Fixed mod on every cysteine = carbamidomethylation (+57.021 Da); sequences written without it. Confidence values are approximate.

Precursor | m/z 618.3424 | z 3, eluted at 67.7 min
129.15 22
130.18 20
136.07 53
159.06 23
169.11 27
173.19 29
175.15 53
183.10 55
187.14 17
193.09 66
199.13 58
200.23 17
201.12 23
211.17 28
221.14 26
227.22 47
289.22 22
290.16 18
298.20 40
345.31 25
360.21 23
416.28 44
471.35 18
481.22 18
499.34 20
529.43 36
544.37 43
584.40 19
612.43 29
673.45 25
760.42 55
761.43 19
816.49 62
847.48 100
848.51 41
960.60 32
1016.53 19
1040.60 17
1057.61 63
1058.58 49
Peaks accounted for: y3²⁺ (173.19) | y1 (175.15) | a2 (199.13) | b2 (227.22) | b3 (298.20) | y3 (345.31) | y4 (416.28) | y9²⁺ (481.22) | y10²⁺ (529.43) | y5 (544.37) | a7 (584.40) | y6 (673.45) | y7 (760.42) | y7 isotope (761.43) | y8 (847.48) | y8 isotope (848.51) | y9 (960.60) | y10-NH3 (1040.60) | y10 (1057.61) | y10 isotope (1058.58)
Hits: {"LLAAGEGIAPLSSEQAAVR": "99%"}
Modifications: none; Formula: C80H137N23O27; Precursor mass error: -0.0 ppm; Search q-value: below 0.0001; Neutral mass: 1852.005 Da; Order not fixed by the main ion series: A4-A9, A17-V18

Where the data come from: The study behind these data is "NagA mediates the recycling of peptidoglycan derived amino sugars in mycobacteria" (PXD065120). Organism: Mycolicibacterium smegmatis. Proteins were proteolysed with trypsin. Instrument: Orbitrap Fusion. The fragment scans are low resolution (about ±0.5 m/z).